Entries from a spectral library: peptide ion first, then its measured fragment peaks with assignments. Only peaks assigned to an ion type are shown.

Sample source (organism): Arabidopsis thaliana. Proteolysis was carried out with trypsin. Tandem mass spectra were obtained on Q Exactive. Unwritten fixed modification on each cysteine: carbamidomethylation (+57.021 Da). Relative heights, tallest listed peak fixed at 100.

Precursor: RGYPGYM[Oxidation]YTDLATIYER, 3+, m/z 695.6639
175.1190 57 y1
199.0716 18 int TD-H2O
217.0810 8 int TD
265.1171 7 int YT
293.1122 6 int YE
349.1975 26 a3
377.1930 44 b3
421.1870 3 b7²⁺
450.1995 20 y3-NH3
467.2239 41 y3
531.2665 84 b5
580.3085 28 y4
681.3577 84 y5
734.3859 7 y6-H2O
752.3947 100 y6
777.3707 18 b7-CH4SO
841.3627 59 b7
865.4779 50 y7
980.5009 56 y8
1081.5540 28 y9
1156.5062 34 b10-CH4SO
1220.5074 33 b10
1244.6127 16 y10
How sure: 99%